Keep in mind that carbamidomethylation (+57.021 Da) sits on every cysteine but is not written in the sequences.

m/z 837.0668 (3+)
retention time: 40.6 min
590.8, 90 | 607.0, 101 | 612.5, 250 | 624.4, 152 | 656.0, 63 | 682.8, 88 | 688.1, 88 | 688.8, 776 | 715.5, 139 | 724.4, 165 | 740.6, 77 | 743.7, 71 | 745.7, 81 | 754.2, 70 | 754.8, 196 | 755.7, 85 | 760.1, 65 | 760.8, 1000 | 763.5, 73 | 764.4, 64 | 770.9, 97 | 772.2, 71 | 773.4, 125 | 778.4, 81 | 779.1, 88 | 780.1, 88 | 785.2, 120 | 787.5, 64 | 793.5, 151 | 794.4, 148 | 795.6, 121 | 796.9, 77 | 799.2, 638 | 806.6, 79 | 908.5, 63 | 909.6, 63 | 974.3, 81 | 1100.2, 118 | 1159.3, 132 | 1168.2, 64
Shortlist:
  DDTDVETMRHERTEGIPSKHR (prob. 0.90)
Mods: none
Precursor error: +0.4 ppm
Bonds covered: 8 of 20
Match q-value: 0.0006
Protein match: Probable glutamate--tRNA ligase, cytoplasmic (gus1, O13775)
Protein positions: 301-321
Species: Schizosaccharomyces pombe
Neutral mass: 2508.179 Da
Marked peaks:
624.4 → y5
590.8 → y10^2
612.5 → y15^3
688.8 → y17^3
760.8 → y19^3
799.2 → y20^3
743.7 → b12^2
1168.2 → b20^2

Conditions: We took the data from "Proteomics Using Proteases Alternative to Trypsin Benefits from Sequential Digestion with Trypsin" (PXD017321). The sample was taken from Schizosaccharomyces pombe OY26. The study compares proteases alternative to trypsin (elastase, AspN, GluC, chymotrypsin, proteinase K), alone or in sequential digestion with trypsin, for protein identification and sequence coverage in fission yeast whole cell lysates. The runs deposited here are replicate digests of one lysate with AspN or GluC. Proteins were subjected to digestion with Asp-N. The fragmentation method was CID, and the measurements were made on LTQ Orbitrap Elite. Fragments were measured at unit resolution, so match them within 0.5 m/z.